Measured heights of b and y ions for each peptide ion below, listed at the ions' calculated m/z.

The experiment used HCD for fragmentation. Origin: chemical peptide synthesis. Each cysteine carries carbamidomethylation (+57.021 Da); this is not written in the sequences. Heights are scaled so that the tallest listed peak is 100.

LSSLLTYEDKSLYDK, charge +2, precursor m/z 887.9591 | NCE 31
mass_to_charge 147.113 | i 15 | assignment y1
mass_to_charge 201.123 | i 23 | assignment b2
mass_to_charge 262.140 | i 30 | assignment y2
mass_to_charge 288.155 | i 36 | assignment b3
mass_to_charge 401.239 | i 33 | assignment b4
mass_to_charge 425.203 | i 24 | assignment y3
mass_to_charge 514.324 | i 7 | assignment b5
mass_to_charge 538.287 | i 10 | assignment y4
mass_to_charge 580.777 | i 5 | assignment y9^2
mass_to_charge 615.371 | i 4 | assignment b6
mass_to_charge 625.319 | i 24 | assignment y5
mass_to_charge 631.301 | i 14 | assignment y10^2
mass_to_charge 687.843 | i 16 | assignment y11^2
mass_to_charge 744.385 | i 9 | assignment y12^2
mass_to_charge 753.414 | i 24 | assignment y6
mass_to_charge 778.435 | i 1 | assignment b7
mass_to_charge 787.901 | i 23 | assignment y13^2
mass_to_charge 831.417 | i 16 | assignment y14^2
mass_to_charge 868.441 | i 21 | assignment y7
mass_to_charge 997.484 | i 32 | assignment y8
mass_to_charge 1022.504 | i 1 | assignment b9
mass_to_charge 1150.599 | i 1 | assignment b10
mass_to_charge 1160.547 | i 55 | assignment y9
mass_to_charge 1237.631 | i 4 | assignment b11
mass_to_charge 1261.595 | i 100 | assignment y10
mass_to_charge 1350.715 | i 3 | assignment b12
mass_to_charge 1374.679 | i 41 | assignment y11
mass_to_charge 1487.763 | i 4 | assignment y12
mass_to_charge 1513.778 | i 1 | assignment b13
mass_to_charge 1574.795 | i 5 | assignment y13
mass_to_charge 1628.805 | i 4 | assignment b14

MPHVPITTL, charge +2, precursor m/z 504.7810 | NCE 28
mass_to_charge 132.102 | i 50 | assignment y1
mass_to_charge 229.101 | i 4 | assignment b2
mass_to_charge 233.150 | i 100 | assignment y2
mass_to_charge 281.644 | i 2 | assignment b5^2
mass_to_charge 334.197 | i 18 | assignment y3
mass_to_charge 338.186 | i 4 | assignment b6^2
mass_to_charge 366.159 | i 13 | assignment b3
mass_to_charge 388.710 | i 4 | assignment b7^2
mass_to_charge 439.234 | i 5 | assignment b8^2
mass_to_charge 447.281 | i 13 | assignment y4
mass_to_charge 465.228 | i 75 | assignment b4
mass_to_charge 544.334 | i 14 | assignment y5
mass_to_charge 562.281 | i 8 | assignment b5
mass_to_charge 675.365 | i 36 | assignment b6
mass_to_charge 776.412 | i 38 | assignment b7
mass_to_charge 877.460 | i 27 | assignment b8

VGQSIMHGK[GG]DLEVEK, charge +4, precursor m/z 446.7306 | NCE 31
mass_to_charge 147.113 | i 37 | assignment y1
mass_to_charge 157.097 | i 20 | assignment b2
mass_to_charge 276.155 | i 26 | assignment y2
mass_to_charge 285.156 | i 4 | assignment b3
mass_to_charge 372.188 | i 2 | assignment b4
mass_to_charge 375.224 | i 33 | assignment y3
mass_to_charge 405.700 | i 2 | assignment b8^2
mass_to_charge 487.761 | i 4 | assignment y7^2
mass_to_charge 500.589 | i 2 | assignment y12^3
mass_to_charge 504.266 | i 25 | assignment y4
mass_to_charge 516.272 | i 5 | assignment y8^2
mass_to_charge 543.275 | i 4 | assignment y13^3
mass_to_charge 584.282 | i 3 | assignment b10^2
mass_to_charge 584.801 | i 39 | assignment y9^2
mass_to_charge 617.350 | i 21 | assignment y5
mass_to_charge 650.322 | i 49 | assignment y10^2
mass_to_charge 706.864 | i 22 | assignment y11^2
mass_to_charge 732.377 | i 17 | assignment y6
mass_to_charge 750.380 | i 100 | assignment y12^2
mass_to_charge 974.515 | i 6 | assignment y7
mass_to_charge 1031.537 | i 18 | assignment y8
mass_to_charge 1168.596 | i 7 | assignment y9
mass_to_charge 1299.636 | i 3 | assignment y10

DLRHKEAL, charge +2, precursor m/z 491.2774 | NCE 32
mass_to_charge 132.102 | i 22 | assignment y1
mass_to_charge 203.139 | i 26 | assignment y2
mass_to_charge 325.690 | i 60 | assignment b5^2
mass_to_charge 377.222 | i 17 | assignment y6^2
mass_to_charge 385.219 | i 29 | assignment b3
mass_to_charge 390.212 | i 100 | assignment b6^2
mass_to_charge 425.730 | i 68 | assignment b7^2
mass_to_charge 433.764 | i 48 | assignment y7^2
mass_to_charge 522.278 | i 23 | assignment b4
mass_to_charge 650.373 | i 42 | assignment b5
mass_to_charge 779.416 | i 19 | assignment b6

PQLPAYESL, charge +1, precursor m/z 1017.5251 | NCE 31
mass_to_charge 132.102 | i 1 | assignment y1
mass_to_charge 219.134 | i 8 | assignment y2
mass_to_charge 226.119 | i 89 | assignment b2
mass_to_charge 339.203 | i 59 | assignment b3
mass_to_charge 348.177 | i 2 | assignment y3
mass_to_charge 436.255 | i 8 | assignment b4
mass_to_charge 507.293 | i 16 | assignment b5
mass_to_charge 511.240 | i 9 | assignment y4
mass_to_charge 582.277 | i 2 | assignment y5
mass_to_charge 670.356 | i 16 | assignment b6
mass_to_charge 679.330 | i 100 | assignment y6
mass_to_charge 792.414 | i 26 | assignment y7
mass_to_charge 799.398 | i 12 | assignment b7
mass_to_charge 886.430 | i 4 | assignment b8

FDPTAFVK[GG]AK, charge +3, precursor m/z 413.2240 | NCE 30
mass_to_charge 147.113 | i 12 | assignment y1
mass_to_charge 218.150 | i 23 | assignment y2
mass_to_charge 263.103 | i 20 | assignment b2
mass_to_charge 280.182 | i 3 | assignment y4^2
mass_to_charge 353.716 | i 2 | assignment y5^2
mass_to_charge 460.288 | i 100 | assignment y3
mass_to_charge 461.203 | i 2 | assignment b4
mass_to_charge 488.285 | i 13 | assignment y8^2
mass_to_charge 532.240 | i 26 | assignment b5
mass_to_charge 559.356 | i 47 | assignment y4
mass_to_charge 679.309 | i 13 | assignment b6
mass_to_charge 706.425 | i 23 | assignment y5
mass_to_charge 777.462 | i 24 | assignment y6
mass_to_charge 878.509 | i 22 | assignment y7

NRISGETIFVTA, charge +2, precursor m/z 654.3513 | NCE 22
mass_to_charge 191.103 | i 86 | assignment y2
mass_to_charge 290.171 | i 18 | assignment y3
mass_to_charge 379.693 | i 2 | assignment b7^2
mass_to_charge 384.235 | i 2 | assignment b3
mass_to_charge 436.235 | i 26 | assignment b8^2
mass_to_charge 437.239 | i 14 | assignment y4
mass_to_charge 471.267 | i 1 | assignment b4
mass_to_charge 509.769 | i 99 | assignment b9^2
mass_to_charge 559.304 | i 85 | assignment b10^2
mass_to_charge 609.828 | i 89 | assignment b11^2
mass_to_charge 657.331 | i 6 | assignment b6
mass_to_charge 758.379 | i 10 | assignment b7
mass_to_charge 871.463 | i 75 | assignment b8
mass_to_charge 1018.532 | i 89 | assignment b9
mass_to_charge 1117.600 | i 100 | assignment b10

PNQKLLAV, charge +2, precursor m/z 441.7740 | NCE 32
mass_to_charge 118.086 | i 77 | assignment y1
mass_to_charge 189.123 | i 100 | assignment y2
mass_to_charge 212.103 | i 65 | assignment b2
mass_to_charge 291.174 | i 16 | assignment b5^2
mass_to_charge 302.207 | i 4 | assignment y3
mass_to_charge 340.162 | i 53 | assignment b3
mass_to_charge 347.716 | i 16 | assignment b6^2
mass_to_charge 383.235 | i 10 | assignment b7^2
mass_to_charge 415.292 | i 2 | assignment y4
mass_to_charge 468.257 | i 45 | assignment b4
mass_to_charge 543.386 | i 19 | assignment y5
mass_to_charge 581.341 | i 60 | assignment b5
mass_to_charge 671.445 | i 12 | assignment y6
mass_to_charge 694.425 | i 33 | assignment b6
mass_to_charge 765.462 | i 18 | assignment b7
mass_to_charge 785.488 | i 23 | assignment y7

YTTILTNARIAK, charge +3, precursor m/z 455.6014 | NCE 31
mass_to_charge 147.113 | i 17 | assignment y1
mass_to_charge 218.150 | i 9 | assignment y2
mass_to_charge 265.118 | i 24 | assignment b2
mass_to_charge 331.234 | i 3 | assignment y3
mass_to_charge 336.711 | i 2 | assignment y6^2
mass_to_charge 387.235 | i 24 | assignment y7^2
mass_to_charge 443.777 | i 74 | assignment y8^2
mass_to_charge 487.335 | i 6 | assignment y4
mass_to_charge 500.319 | i 30 | assignment y9^2
mass_to_charge 550.843 | i 45 | assignment y10^2
mass_to_charge 558.372 | i 11 | assignment y5
mass_to_charge 601.367 | i 28 | assignment y11^2
mass_to_charge 672.415 | i 38 | assignment y6
mass_to_charge 773.463 | i 92 | assignment y7
mass_to_charge 886.547 | i 100 | assignment y8
mass_to_charge 999.631 | i 9 | assignment y9

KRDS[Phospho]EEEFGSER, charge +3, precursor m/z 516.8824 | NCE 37
mass_to_charge 175.119 | i 40 | assignment y1
mass_to_charge 285.203 | i 2 | assignment b2
mass_to_charge 298.145 | i 3 | assignment y5^2
mass_to_charge 304.162 | i 6 | assignment y2
mass_to_charge 391.194 | i 15 | assignment y3
mass_to_charge 400.230 | i 10 | assignment b3
mass_to_charge 413.161 | i 6 | assignment b6^2
mass_to_charge 448.215 | i 100 | assignment y4
mass_to_charge 477.682 | i 3 | assignment b7^2
mass_to_charge 595.283 | i 69 | assignment y5
mass_to_charge 724.326 | i 21 | assignment y6
mass_to_charge 825.314 | i 5 | assignment b6
mass_to_charge 853.369 | i 4 | assignment y7